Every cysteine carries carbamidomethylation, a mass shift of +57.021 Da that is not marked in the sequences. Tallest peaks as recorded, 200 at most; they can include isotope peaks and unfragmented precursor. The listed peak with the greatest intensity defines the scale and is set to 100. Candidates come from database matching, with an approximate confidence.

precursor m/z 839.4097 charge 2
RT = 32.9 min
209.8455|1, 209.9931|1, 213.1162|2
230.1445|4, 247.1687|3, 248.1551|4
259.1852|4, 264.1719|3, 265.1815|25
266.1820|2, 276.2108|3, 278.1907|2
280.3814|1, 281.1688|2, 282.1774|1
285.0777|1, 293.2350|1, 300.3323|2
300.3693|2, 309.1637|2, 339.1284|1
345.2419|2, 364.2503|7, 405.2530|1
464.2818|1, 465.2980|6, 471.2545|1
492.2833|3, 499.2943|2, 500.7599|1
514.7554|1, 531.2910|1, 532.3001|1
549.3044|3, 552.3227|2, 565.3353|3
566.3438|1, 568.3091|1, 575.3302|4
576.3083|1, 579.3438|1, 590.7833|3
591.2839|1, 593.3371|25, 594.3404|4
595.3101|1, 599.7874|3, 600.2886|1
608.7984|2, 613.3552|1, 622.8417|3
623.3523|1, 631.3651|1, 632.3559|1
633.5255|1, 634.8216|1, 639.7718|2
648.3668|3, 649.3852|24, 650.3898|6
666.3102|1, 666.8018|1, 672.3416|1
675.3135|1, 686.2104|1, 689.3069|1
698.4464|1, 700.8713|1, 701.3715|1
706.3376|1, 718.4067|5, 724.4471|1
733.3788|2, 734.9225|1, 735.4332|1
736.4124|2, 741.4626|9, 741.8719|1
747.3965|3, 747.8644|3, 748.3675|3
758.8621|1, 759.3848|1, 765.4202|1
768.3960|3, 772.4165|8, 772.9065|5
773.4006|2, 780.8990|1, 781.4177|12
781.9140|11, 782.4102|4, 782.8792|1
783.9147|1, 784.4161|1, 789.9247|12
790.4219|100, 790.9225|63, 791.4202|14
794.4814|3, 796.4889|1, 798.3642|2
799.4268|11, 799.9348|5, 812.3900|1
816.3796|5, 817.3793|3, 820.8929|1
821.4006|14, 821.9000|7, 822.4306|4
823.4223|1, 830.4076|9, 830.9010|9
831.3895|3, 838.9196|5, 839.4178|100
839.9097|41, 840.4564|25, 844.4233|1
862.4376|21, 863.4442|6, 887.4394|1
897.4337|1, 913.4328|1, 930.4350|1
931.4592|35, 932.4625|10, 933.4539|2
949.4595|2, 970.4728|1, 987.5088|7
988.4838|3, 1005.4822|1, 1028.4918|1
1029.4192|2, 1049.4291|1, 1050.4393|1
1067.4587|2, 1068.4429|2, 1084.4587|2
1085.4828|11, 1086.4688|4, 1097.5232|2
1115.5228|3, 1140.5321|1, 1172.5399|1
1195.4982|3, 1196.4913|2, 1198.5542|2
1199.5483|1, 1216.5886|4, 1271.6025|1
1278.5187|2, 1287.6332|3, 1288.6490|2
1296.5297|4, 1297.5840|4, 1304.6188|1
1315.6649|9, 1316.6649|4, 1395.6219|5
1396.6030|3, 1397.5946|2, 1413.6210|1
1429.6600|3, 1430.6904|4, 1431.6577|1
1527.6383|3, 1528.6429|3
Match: LR[+6.0201]ESTPGDS[+79.9663]PSTVNK[+4.0251], probability 99%
Modifications: a heavy SILAC label on R2, phosphorylation on S9 and a SILAC label on K15
Mass error: +1.9 ppm
Share of listed intensity explained: 51%
Cleavages seen: 12 of 14
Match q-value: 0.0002
Protein's organism: Homo sapiens
Stretches of unproven order: P6-G7, N14-K15
Explained peaks:
247.1687  y2-H2O
248.1551  y2-NH3
259.1852  b2-NH3
265.1815  y2
266.1820  y2 13C
276.2108  b2
364.2503  y3
405.2530  b3
465.2980  y4
492.2833  b4
514.7554  b10-H3PO4^2+
552.3227  y5
575.3302  b5-H2O
576.3083  b5-NH3
593.3371  b5
594.3404  b5 13C
608.7984  b12-H3PO4^2+
631.3651  y6-H2O
632.3559  y6-NH3
649.3852  y6
650.3898  y6 13C
718.4067  y7-H3PO4
747.3965  b7
782.8792  y14^2+
790.4219  precursor-H3PO4^2+
790.9225  precursor-H3PO4^2+ 13C
791.4202  precursor-H3PO4^2+ 13C2
798.3642  y7-H2O
816.3796  y7
817.3793  y7 13C
830.4076  precursor-H2O^2+
844.4233  b8-H2O
862.4376  b8
863.4442  b8 13C
931.4592  b9-H3PO4
932.4625  b9-H3PO4 13C
987.5088  y10-H3PO4
1028.4918  b10-H3PO4
1029.4192  b9
1067.4587  y10-H2O
1068.4429  y10-NH3
1085.4828  y10
1115.5228  b11-H3PO4
1195.4982  b11-H2O
1196.4913  b11-H2O 13C
1216.5886  b12-H3PO4
1304.6188  y13-H3PO4
1315.6649  b13-H3PO4
1316.6649  b13-H3PO4 13C
1395.6219  b13-H2O
1396.6030  b13-NH3
1397.5946  b13-NH3 13C
1413.6210  b13

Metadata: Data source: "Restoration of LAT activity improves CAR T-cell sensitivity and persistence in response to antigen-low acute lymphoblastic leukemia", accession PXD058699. The sample under study is from Homo sapiens. Cleaved with trypsin. Recorded with HCD fragmentation (instrument: Q Exactive HF-X).